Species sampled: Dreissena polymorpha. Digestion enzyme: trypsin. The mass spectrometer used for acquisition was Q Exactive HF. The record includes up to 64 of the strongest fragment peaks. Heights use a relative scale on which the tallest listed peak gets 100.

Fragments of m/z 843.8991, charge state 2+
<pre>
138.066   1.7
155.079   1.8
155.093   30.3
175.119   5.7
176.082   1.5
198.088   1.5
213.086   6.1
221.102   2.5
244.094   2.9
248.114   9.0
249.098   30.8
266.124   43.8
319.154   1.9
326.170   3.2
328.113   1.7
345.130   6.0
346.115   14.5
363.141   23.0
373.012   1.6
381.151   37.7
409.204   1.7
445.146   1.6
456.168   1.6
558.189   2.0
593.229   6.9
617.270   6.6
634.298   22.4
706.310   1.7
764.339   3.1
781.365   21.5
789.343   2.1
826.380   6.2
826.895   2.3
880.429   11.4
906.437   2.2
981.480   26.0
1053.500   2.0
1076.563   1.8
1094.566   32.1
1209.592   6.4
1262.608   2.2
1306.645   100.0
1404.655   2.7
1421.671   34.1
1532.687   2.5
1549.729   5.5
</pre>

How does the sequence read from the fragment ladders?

Charge 2+ and m/z 843.8991 put the neutral mass of the precursor at 1685.784 Da.

y series, C-terminal end first, starting from the mass of water plus a proton (19.018):
y1 175.119: +156.101 = R
y? 634.298: +459.179 = a gap (residues unknown)
y? 781.365: +147.067 = F
y? 880.429: +99.064 = V
y? 981.480: +101.051 = T
y? 1094.566: +113.086 = L/I
y? 1209.592: +115.026 = D
y? 1306.645: +97.053 = P
y? 1421.671: +115.026 = D
y? 1549.729: +128.058 = Q
Delta mass, final y ion to intact peptide (MH+): 137.06 = H

Reading the b ions from the N-terminus, with a proton (1.007) as the start:
b2 266.124: +265.117 = tentatively H + Q, order unknown
b3 381.151: +115.027 = D
b5 593.229: +212.078 = tentatively D + P, order unknown
b6 706.310: +113.081 = L/I
b8 906.437: +200.127 = tentatively L/I + S, or T + V, order unknown
b9 1053.500: +147.063 = F

What the steps support is HQDPDLTVF<gap 459.179>R; they leave the rest open. Leu and Ile weigh the same, so both are written L.

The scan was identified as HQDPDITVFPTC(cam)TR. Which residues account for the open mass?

- PTC(cam)T: calculated 459.179, observed 459.179
Its calculated mass is 1685.783 Da, and the precursor gives 1685.784.

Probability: 99%
Marked peaks: 175.119 y1; 213.086 int(DP); 244.094 int(QD); 248.114 b2-H2O; 249.098 b2-NH3; 266.124 b2; 326.170 int(PDI); 328.113 int(DPD); 363.141 b3-H2O; 381.151 b3; 593.229 b5; 617.270 y5-NH3; 634.298 y5; 706.310 b6; 764.339 y6-NH3; 781.365 y6; 880.429 y7; 906.437 b8; 981.480 y8; 1053.500 b9; 1076.563 y9-H2O; 1094.566 y9; 1209.592 y10; 1306.645 y11; 1404.655 y12-NH3; 1421.671 y12; 1549.729 y13